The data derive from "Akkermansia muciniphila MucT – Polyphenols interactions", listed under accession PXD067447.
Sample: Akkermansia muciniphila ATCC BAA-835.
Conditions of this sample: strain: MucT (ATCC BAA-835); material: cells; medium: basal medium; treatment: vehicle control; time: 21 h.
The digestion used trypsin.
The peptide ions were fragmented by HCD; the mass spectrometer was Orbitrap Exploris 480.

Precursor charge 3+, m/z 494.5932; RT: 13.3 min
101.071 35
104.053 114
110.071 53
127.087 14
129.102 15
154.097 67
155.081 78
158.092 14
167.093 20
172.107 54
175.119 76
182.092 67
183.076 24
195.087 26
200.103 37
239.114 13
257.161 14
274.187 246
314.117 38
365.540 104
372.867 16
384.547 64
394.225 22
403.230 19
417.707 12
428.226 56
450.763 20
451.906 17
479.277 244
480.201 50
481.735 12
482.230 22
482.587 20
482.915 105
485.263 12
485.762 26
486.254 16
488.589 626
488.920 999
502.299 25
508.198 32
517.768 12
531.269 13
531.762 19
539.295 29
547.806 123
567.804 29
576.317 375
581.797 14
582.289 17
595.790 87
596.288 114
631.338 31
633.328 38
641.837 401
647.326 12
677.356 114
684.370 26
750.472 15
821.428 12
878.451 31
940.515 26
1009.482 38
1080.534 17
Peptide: QAMGHGLREVEVR (confidence 99%)
Molecular formula: C61H104N22O19S
Monoisotopic mass: 1480.7569 Da
Mass error: +0.6 ppm
Intensity explained: 86%
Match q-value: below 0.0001
Protein: Small ribosomal subunit protein uS11 (rpsK, B2UNG4)
Organism: Akkermansia muciniphila
Precursor neutral mass: 1480.758 Da
What each peak is: 175.119 = y1, 274.187 = y2, 403.230 = y3, 502.299 = y4, 631.338 = y5, 394.225 = y6++, 450.763 = y7++, 479.277 = y8++, 547.806 = y9++, 576.317 = y10++, 384.547 = y10+++, 641.837 = y11++, 428.226 = y11+++, 677.356 = y12++, 451.906 = y12+++, 200.103 = b2, 158.092 = y1-NH3, 257.161 = y2-NH3, 940.515 = y8-NH3, 539.295 = y9-NH3++, 567.804 = y10-NH3++, 633.328 = y11-NH3++, 182.092 = b2-H2O, 183.076 = b2-NH3, 314.117 = b3-NH3, 508.198 = b5-NH3, 417.707 = b8-NH3++, 481.735 = b9-H2O++, 482.230 = b9-NH3++, 531.269 = b10-H2O++, 531.762 = b10-NH3++, 595.790 = b11-H2O++, 596.288 = b11-NH3++, 101.071 = a1, 172.107 = a2, 488.589 = prec-H2O+++, 488.920 = prec-NH3+++, 167.093 = internal GH-CO, 195.087 = internal GH, 104.053 = imm M, 110.071 = imm H